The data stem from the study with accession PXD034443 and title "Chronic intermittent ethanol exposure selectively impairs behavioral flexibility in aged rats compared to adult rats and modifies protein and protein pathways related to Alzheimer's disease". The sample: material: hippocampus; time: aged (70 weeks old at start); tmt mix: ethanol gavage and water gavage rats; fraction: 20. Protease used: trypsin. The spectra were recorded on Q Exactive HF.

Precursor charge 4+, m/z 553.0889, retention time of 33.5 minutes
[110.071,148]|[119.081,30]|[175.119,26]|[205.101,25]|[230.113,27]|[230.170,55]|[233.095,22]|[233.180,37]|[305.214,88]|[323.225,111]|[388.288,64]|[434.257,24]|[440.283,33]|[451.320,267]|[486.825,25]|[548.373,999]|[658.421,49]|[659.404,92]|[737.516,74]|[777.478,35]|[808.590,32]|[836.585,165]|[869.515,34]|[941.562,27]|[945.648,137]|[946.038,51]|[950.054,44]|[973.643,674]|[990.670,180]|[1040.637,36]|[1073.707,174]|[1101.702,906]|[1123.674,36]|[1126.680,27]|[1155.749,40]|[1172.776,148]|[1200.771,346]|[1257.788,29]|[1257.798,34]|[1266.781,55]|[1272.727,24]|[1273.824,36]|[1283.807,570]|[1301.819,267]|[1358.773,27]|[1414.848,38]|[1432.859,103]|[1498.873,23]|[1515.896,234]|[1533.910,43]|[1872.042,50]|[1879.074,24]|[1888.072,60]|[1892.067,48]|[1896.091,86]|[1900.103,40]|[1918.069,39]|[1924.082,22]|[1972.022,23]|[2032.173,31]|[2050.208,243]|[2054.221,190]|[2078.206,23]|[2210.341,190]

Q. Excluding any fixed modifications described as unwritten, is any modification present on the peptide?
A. Yes, modified as follows: a TMTpro tag on the N-terminus, a TMTpro tag on K1 and a TMTpro tag on K11.

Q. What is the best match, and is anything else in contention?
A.
1. (+304.21)-K(+304.21)VHQVTMTQPK(+304.21) (confidence 0.99)

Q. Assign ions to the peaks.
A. 110.071 immonium H, 205.101 internal TM-CO, 230.113 internal TQ, 233.095 internal TM, 305.214 cleaved tag, 451.320 y1, 548.373 y2, 658.421 y3-H2O, 659.404 y3-NH3, 737.516 b1, 777.478 y4, 808.590 a2, 836.585 b2, 945.648 a3, 973.643 b3, 1073.707 a4, 1101.702 b4, 1172.776 a5, 1200.771 b5, 1273.824 a6, 1283.807 b6-H2O, 1301.819 b6, 1414.848 b7-H2O, 1432.859 b7, 1515.896 b8-H2O, 1533.910 b8

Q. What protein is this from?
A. Similar to CLIP-170-related protein (Predicted) (Clip3, A6J9W1), residues 500 to 510.

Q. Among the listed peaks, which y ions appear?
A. y1, y2 and y4.